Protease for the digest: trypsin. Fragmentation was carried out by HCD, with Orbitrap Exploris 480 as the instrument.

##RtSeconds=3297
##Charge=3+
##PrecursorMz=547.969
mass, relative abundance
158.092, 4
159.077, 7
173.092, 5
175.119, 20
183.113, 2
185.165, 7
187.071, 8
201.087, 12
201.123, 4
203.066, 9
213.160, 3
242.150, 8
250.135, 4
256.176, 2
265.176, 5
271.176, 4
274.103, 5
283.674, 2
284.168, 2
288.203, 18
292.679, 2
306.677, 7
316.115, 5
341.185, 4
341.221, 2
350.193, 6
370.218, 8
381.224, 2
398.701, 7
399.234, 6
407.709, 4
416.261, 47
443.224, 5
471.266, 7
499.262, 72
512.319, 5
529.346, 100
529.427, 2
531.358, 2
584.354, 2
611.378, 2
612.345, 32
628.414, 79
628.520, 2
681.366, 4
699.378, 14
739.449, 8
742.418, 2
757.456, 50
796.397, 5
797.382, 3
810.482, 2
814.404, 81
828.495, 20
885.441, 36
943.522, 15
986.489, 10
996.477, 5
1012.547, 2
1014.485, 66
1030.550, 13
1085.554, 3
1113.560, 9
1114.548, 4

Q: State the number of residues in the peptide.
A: Peptide length = 14 residues.

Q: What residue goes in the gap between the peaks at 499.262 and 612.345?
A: gap=113.083; residue=leucine or isoleucine (L/I); residue mass=113.084

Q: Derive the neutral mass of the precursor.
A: Evaluating 3 × (m/z − 1.00728) gives 1640.885 Da.

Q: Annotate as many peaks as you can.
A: 175.12 [y(1)] | 288.20 [y(2)] | 416.26 [y(3)] | 529.35 [y(4)] | 265.18 [y(4) 2+] | 628.41 [y(5)] | 757.46 [y(6)] | 828.50 [y(7)] | 943.52 [y(8)] | 1030.55 [y(9)] | 256.18 [b(2)] | 370.22 [b(3)] | 499.26 [b(4)] | 250.14 [b(4) 2+] | 612.35 [b(5)] | 306.68 [b(5) 2+] | 699.38 [b(6)] | 350.19 [b(6) 2+] | 814.40 [b(7)] | 407.71 [b(7) 2+] | 885.44 [b(8)] | 443.22 [b(8) 2+] | 1014.49 [b(9)] | 1113.56 [b(10)] | 158.09 [y(1)-NH3] | 271.18 [y(2)-NH3] | 399.23 [y(3)-NH3] | 512.32 [y(4)-NH3] | 739.45 [y(6)-H2O] | 810.48 [y(7)-H2O] | 1012.55 [y(9)-H2O] | 681.37 [b(6)-H2O] | 341.19 [b(6)-H2O 2+] | 796.40 [b(7)-H2O] | 797.38 [b(7)-NH3] | 398.70 [b(7)-H2O 2+] | 996.48 [b(9)-H2O] | 471.27 [a(4)] | 584.35 [a(5)] | 986.49 [a(9)] | 1085.55 [a(10)] | 159.08 [internal-DA-CO] | 173.09 [internal-AE-CO] | 183.11 [internal-LS-H2O] | 185.17 [internal-VL-CO] | 187.07 [internal-DA] | 201.09 [internal-AE] | 201.12 [internal-LS] | 203.07 [internal-SD] | 213.16 [internal-VL] | 242.15 [internal-LQ] | 274.10 [internal-SDA] | 316.12 [internal-DAE] | 341.22 [internal-VLQ]

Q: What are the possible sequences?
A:
* RVNELSDAEVLQIR, 0.99